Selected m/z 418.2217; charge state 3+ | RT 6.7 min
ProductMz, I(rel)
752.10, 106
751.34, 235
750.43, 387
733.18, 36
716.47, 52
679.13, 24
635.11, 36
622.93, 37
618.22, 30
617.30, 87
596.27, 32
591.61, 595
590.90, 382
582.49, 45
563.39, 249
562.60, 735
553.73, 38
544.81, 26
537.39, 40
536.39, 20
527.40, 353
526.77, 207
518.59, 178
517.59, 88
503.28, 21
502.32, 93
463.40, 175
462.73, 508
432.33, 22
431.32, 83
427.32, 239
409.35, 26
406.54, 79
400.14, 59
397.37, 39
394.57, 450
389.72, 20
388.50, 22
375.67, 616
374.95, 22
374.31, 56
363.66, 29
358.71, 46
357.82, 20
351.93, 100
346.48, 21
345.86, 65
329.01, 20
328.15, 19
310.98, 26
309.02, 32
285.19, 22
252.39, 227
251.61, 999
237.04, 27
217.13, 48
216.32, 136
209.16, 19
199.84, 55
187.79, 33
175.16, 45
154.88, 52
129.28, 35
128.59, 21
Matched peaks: 175.16 (y1), 374.31 (y3), 431.32 (y4), 216.32 (y4(2+)), 502.32 (y5), 251.61 (y5(2+)), 617.30 (y6), 716.47 (y7), 358.71 (y7(2+)), 427.32 (y8(2+)), 462.73 (y9(2+)), 526.77 (y10(2+)), 351.93 (y10(3+)), 562.60 (y11(2+)), 590.90 (y12(2+)), 394.57 (y12(3+)), 328.15 (b4), 536.39 (b6), 750.43 (b8), 375.67 (b8(2+)), 432.33 (y4 13C), 503.28 (y5 13C), 618.22 (y6 13C), 751.34 (b8 13C)
Possible peptides:
  AGAQAHVDAGAKR with an M+1 precursor (prob. 55%)
  AGAQ[+0.9840]AHVDAGAKR (prob. 35%)
From protein: Glyceraldehyde-3-phosphate dehydrogenase (C8U37_105161, A0A2T5IN64) | Taxon: Trichococcus patagoniensis | Precursor neutral mass: 1251.643 Da (M+1 peak)

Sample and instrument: Species: Trichococcus patagoniensis. Sample conditions: strain: DSM 18806T; material: cells; treatment: growth at 0 °C; extract: French press lysate, in-gel tryptic digest; fraction: gel slice c. The digesting enzyme was trypsin. Setup: LTQ Orbitrap, CID. Fragment tolerance: 0.5 m/z.